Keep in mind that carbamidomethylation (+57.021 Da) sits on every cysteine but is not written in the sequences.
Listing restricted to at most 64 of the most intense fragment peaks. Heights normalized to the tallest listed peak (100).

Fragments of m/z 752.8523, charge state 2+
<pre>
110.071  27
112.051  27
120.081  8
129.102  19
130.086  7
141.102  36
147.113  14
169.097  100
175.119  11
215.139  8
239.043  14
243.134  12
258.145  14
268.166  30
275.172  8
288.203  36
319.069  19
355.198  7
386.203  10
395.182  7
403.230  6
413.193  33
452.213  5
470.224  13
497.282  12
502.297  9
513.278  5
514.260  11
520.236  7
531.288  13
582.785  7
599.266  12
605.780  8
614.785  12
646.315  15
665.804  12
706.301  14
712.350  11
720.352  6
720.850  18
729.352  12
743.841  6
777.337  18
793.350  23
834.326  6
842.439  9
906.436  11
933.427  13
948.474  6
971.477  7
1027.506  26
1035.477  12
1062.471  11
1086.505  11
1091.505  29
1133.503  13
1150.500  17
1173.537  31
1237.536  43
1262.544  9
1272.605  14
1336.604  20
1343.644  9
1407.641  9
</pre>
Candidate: PAVSDEIM(+15.99)DQQQK
Probability correct: 0.99
Next best: none
Theoretical neutral mass: 1503.6875 Da
Intensity explained: 60%
Cleavages seen: 12 of 12
Protein's organism: Mus musculus
Measured neutral mass: 1503.690 Da
Ion assignments:
- 129.102: y1-H2O
- 130.086: y1-NH3
- 141.102: a2
- 147.113: y1
- 169.097: b2
- 215.139: internal EI-CO
- 243.134: internal EI
- 258.145: y2-NH3
- 268.166: b3
- 275.172: y2
- 355.198: b4
- 386.203: y3-NH3
- 403.230: y3
- 452.213: b5-H2O
- 470.224: b5
- 513.278: y4-H2O
- 514.260: y4-NH3
- 531.288: y4
- 599.266: b6
- 646.315: y5
- 712.350: b7
- 720.850: prec-CH4SO++
- 729.352: y6-CH4SO
- 743.841: prec-H2O++
- 793.350: y6
- 842.439: y7-CH4SO
- 906.436: y7
- 971.477: y8-CH4SO
- 1035.477: y8
- 1086.505: y9-CH4SO
- 1150.500: y9
- 1173.537: y10-CH4SO
- 1237.536: y10
- 1272.605: y11-CH4SO
- 1336.604: y11
- 1343.644: y12-CH4SO
- 1407.641: y12

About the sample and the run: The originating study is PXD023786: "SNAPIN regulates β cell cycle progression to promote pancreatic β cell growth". Sample from Mus musculus. Experimental condition: strain: Min6; material: pancreatic beta cell line cells; treatment: anti-Flag pull-down; extract: Flag immunoprecipitation eluate. The sample was digested using trypsin. MS instrument: Orbitrap Fusion Lumos | fragmentation: HCD.